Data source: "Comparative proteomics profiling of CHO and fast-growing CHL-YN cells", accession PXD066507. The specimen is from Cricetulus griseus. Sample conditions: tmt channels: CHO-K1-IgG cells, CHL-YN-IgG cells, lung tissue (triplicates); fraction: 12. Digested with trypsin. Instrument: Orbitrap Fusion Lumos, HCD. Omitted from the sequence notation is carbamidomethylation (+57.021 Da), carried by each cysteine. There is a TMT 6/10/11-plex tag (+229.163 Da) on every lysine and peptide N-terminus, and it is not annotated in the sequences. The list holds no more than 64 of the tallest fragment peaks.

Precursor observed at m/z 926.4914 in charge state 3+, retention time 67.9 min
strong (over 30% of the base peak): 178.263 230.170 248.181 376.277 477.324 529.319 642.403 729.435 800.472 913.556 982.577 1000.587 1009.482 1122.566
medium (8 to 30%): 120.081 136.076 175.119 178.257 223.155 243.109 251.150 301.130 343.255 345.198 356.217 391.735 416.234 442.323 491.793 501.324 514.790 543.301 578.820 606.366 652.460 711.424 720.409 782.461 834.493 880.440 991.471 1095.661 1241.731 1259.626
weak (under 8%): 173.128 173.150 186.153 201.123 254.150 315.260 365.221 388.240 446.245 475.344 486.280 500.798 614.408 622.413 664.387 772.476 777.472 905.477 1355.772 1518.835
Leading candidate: DALLSALSIQNYHLECNETK (prob. 99%)
Molecular formula: C115[13C]8H199N29[15N]2O39S
Precursor error: +1.9 ppm
Intensity explained: 71%
Cleavages seen: 18 of 19
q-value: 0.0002
Precursor neutral mass: 2776.452 Da
Stretches of unproven order: I9-Q10
Identified fragments: 136.08 = imm(Y), 173.13 = int(LS-CO), 201.12 = int(LS), 223.16 = int(HL-CO), 230.17 = intact tag, 243.11 = int(QN), 251.15 = int(HL), 301.13 = int(YH), 345.20 = b_1, 376.28 = y_1, 388.24 = a_2, 416.23 = b_2, 477.32 = y_2, 501.32 = a_3, 529.32 = b_3, 606.37 = y_3, 614.41 = a_4, 642.40 = b_4, 711.42 = b_5-H2O, 720.41 = y_4, 729.44 = b_5, 772.48 = a_6, 782.46 = b_6-H2O, 800.47 = b_6, 880.44 = y_5, 913.56 = b_7, 982.58 = b_8-H2O, 991.47 = y_6-H2O, 1000.59 = b_8, 1009.48 = y_6, 1095.66 = b_9-H2O, 1122.57 = y_7, 1241.73 = b_10, 1259.63 = y_8, 1355.77 = b_11, 1518.84 = b_12